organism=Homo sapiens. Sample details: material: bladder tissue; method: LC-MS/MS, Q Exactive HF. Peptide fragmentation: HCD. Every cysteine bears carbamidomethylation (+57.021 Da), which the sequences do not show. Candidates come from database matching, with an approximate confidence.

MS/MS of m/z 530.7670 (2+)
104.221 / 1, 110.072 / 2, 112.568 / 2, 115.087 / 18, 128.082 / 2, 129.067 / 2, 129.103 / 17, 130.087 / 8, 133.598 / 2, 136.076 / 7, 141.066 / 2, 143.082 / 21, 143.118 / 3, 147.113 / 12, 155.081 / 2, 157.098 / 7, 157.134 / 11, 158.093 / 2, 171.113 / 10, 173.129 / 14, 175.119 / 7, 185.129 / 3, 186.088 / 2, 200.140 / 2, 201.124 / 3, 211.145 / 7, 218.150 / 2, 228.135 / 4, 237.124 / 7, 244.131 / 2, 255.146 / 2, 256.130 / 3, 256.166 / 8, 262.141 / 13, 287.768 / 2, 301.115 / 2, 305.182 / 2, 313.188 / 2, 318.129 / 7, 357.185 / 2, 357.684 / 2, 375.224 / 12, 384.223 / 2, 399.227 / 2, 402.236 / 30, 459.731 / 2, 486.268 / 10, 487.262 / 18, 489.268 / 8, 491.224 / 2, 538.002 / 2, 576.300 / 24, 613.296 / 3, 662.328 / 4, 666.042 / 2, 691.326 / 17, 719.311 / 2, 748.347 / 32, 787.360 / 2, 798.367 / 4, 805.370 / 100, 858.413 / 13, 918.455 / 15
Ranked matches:
1. AALGGN(deam)SSPSAK (confidence 99%)
Modified residues: deamidation on N6; Precursor mass error: -0.2 ppm; From protein: Large ribosomal subunit protein P2 (RPLP2, P05387); Location: 10-21; Organism: Homo sapiens; Residues the ladder does not order: none
Peak annotations: a2 115.087 | y1-H2O 129.103 | y1-NH3 130.087 | b2 143.082 | int(LG-CO) 143.118 | y1 147.113 | int(AL-CO) 157.134 | int(LG) 171.113 | int(AL) 185.129 | y2-H2O 200.140 | y2-NH3 201.124 | y2 218.150 | int(LGG) 228.135 | int(PSA) 256.130 | b3 256.166 | y3 305.182 | b4 313.188 | y4-H2O 384.223 | y4 402.236 | y10++ 459.731 | y5 489.268 | y6 576.300 | y7 691.326 | y8 748.347 | y9-H2O 787.360 | y9 805.370 | y10 918.455